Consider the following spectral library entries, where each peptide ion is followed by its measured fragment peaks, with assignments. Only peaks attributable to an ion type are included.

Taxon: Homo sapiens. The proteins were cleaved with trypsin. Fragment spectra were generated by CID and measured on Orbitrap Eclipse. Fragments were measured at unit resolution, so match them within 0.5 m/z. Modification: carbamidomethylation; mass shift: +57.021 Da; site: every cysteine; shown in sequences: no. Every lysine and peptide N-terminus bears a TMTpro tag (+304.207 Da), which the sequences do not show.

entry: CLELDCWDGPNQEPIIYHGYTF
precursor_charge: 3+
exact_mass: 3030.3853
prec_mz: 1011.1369
mz: [624.36, 707.41, 787.35, 788.35, 809.60, 818.70, 876.20, 897.11, 900.47, 935.51, 961.73, 1057.67, 1066.84, 1067.55, 1095.52, 1096.52, 1110.58, 1123.47, 1239.55, 1281.62, 1396.61, 1397.61, 1453.61, 1454.61]
ab: [15, 14, 22, 13, 12, 52, 19, 47, 26, 12, 100, 6, 13, 6, 11, 9, 43, 23, 11, 19, 31, 24, 12, 9]
annotation: ["y5", "b3", "y6", "y6 isotope", "y14-H2O++", "y14++", "y15++", "b12++", "y7", "b5", "b13++", "b15-H2O++", "b15++", "a6", "b6", "b6 isotope", "y9", "b16++", "y10", "b7", "b8", "b8 isotope", "b9", "b9 isotope"]
Assignment confidence: 0.99

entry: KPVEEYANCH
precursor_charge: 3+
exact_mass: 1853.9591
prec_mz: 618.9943
mz: [316.10, 369.35, 430.14, 467.37, 501.17, 532.00, 596.38, 677.98, 713.48, 737.48, 770.52, 793.20, 841.59, 850.60, 1118.34, 1119.36]
ab: [4, 29, 6, 9, 3, 12, 37, 28, 48, 4, 58, 4, 17, 100, 13, 6]
annotation: ["y2", "b1++", "y3", "b3++", "y4", "b4++", "b5++", "b6++", "b7++", "b1", "b8++", "y6", "b9-H2O++", "b9++", "y9", "y9 isotope"]
Assignment confidence: 0.99